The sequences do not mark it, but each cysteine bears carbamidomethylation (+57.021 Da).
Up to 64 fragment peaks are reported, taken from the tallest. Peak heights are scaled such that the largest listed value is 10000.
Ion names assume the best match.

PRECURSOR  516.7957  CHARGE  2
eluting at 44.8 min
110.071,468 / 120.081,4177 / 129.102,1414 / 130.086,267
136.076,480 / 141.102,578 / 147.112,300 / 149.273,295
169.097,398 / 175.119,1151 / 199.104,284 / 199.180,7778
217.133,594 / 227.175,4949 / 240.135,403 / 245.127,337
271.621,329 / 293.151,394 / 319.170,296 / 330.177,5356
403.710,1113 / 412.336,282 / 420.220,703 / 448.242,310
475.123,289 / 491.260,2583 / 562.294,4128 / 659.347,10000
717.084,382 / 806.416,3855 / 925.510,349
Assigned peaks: 175.119 = y(1) +R, 319.170 = y(3) +SG, 420.220 = y(4) +T, 491.260 = y(5) +A, 562.294 = y(6) +A, 659.347 = y(7) +P, 330.177 = y(7)++, 806.416 = y(8) +F, 403.710 = y(8)++, 227.175 = b(2) +LI, 199.180 = a(2), 141.102 = int. PA-CO, 169.097 = int. PA, 217.133 = int. FP-CO, 240.135 = int. PAA, 245.127 = int. FP, 120.081 = immonium F
Top hit: LIFPAATSGR 99%
PTMs: none; Chemical formula: C47H77N13O13; Mass error: +0.5 ppm; Share of listed intensity explained: 89%; Bond coverage: 7 of 9; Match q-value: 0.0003; Protein match: Xaa-Pro aminopeptidase 2 (XPNPEP2, O43895); Residues: 492-501; Species: Homo sapiens; Precursor neutral mass: 1031.577 Da

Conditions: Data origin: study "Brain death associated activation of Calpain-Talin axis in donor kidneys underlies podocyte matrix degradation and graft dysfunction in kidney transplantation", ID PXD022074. Species of origin: Homo sapiens. The protein sample was treated with trypsin for digestion. Spectra from Q Exactive HF.